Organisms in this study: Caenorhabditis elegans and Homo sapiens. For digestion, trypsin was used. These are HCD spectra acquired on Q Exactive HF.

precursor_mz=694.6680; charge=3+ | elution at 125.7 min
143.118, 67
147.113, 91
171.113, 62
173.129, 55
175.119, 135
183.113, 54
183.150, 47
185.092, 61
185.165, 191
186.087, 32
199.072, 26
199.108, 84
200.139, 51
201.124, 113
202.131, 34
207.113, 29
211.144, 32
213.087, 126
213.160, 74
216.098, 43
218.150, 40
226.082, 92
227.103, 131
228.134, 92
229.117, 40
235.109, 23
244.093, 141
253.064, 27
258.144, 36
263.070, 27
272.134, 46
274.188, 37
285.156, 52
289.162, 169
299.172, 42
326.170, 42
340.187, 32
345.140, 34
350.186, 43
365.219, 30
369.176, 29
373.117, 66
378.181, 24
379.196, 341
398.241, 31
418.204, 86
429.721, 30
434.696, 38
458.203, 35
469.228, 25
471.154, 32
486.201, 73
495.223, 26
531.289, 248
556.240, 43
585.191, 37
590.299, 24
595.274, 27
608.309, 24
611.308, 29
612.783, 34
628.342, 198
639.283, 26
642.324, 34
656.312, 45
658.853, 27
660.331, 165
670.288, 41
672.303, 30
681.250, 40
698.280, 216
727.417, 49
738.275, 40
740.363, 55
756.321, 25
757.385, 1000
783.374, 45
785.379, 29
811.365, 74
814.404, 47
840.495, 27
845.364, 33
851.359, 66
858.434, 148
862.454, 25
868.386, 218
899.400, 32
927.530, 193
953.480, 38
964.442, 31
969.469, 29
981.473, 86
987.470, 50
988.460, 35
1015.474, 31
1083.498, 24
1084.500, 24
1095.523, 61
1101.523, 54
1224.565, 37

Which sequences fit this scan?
{"IPDPC(cam)N(deam)IGLNETPEIENR": "almost certain"}

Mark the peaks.
143.118 [internal IG-CO], 171.113 [internal IG], 175.119 [y1], 183.150 [a2], 185.092 [internal PD-CO], 199.108 [internal TP], 200.139 [internal LN-CO], 201.124 [internal N(deam)I-CO], 211.144 [b2], 213.087 [internal PD], 216.098 [internal NE-CO], 226.082 [internal NE-H2O], 227.103 [internal PE], 228.134 [internal LN], 229.117 [internal N(deam)I], 244.093 [internal NE], 272.134 [y2-NH3], 285.156 [internal GLN], 289.162 [y2], 326.170 [b3], 340.187 [internal PEI], 345.140 [internal NET], 373.117 [internal DPC(cam)], 379.196 [y6^2+], 398.241 [internal IGLN], 418.204 [y3], 429.721 [y7^2+], 469.228 [internal PEIE], 486.201 [internal PC(cam)N(deam)I], 531.289 [y4], 642.324 [y5-H2O], 656.312 [internal PC(cam)N(deam)IGL], 660.331 [y5], 670.288 [a6], 681.250 [b6-NH3], 698.280 [b6], 740.363 [y6-NH3], 757.385 [y6], 783.374 [a7], 811.365 [b7], 851.359 [b8-NH3], 858.434 [y7], 868.386 [b8], 953.480 [a9], 964.442 [b9-NH3], 969.469 [y8-H2O], 981.473 [b9], 987.470 [y8], 1083.498 [y9-H2O], 1084.500 [y9-NH3], 1095.523 [b10], 1101.523 [y9], 1224.565 [b11]

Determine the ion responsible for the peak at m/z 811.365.
Peak m/z 811.365 -> b7: the first 7 residues (IPDPCNI), charge 1+.

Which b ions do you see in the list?
b2, b3, b6, b7, b8, b9, b10 and b11.

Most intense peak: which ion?
Ion y6 is the peak at m/z 757.385: the last 6 residues (PEIENR), charge 1+.

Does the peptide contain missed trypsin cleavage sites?
None present.